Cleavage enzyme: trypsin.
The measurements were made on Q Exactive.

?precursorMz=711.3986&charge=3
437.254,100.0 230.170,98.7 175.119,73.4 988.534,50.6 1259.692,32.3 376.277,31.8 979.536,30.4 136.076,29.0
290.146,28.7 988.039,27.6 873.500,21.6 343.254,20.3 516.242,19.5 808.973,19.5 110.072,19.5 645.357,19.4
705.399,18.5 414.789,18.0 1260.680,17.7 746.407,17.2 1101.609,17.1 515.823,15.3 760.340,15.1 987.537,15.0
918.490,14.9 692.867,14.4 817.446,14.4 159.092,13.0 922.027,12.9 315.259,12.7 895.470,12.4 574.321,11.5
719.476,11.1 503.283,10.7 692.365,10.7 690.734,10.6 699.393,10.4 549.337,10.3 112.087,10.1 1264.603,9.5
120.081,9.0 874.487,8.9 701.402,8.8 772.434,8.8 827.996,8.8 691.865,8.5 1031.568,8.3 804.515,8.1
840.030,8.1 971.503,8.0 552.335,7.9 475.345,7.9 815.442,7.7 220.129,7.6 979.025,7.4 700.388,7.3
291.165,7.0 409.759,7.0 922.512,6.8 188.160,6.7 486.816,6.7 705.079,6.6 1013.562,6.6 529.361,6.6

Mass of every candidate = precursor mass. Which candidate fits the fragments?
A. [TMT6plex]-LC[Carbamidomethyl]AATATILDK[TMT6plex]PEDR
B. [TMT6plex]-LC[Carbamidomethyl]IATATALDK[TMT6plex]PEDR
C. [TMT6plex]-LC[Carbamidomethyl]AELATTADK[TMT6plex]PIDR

The answer is A. Matched b and y fragment ions: 20 for A, 16 for B and 10 for C.

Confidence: near certain, 99%
Explained peaks: {"175.119": "y1", "290.146": "y2", "516.242": "y4", "873.500": "y5", "437.254": "y5(2+)", "988.534": "y6", "1101.609": "y7", "895.470": "y14(2+)", "343.254": "b1", "503.283": "b2", "574.321": "b3", "645.357": "b4", "746.407": "b5", "817.446": "b6", "918.490": "b7", "1031.568": "b8", "1259.692": "b10", "808.973": "b11(2+)", "922.027": "b13(2+)", "979.536": "b14(2+)", "971.503": "y6-NH3", "1013.562": "b8-H2O", "315.259": "a1", "705.399": "parent-H2O(3+)", "112.087": "imm(R-NH3)", "230.170": "whole tag"}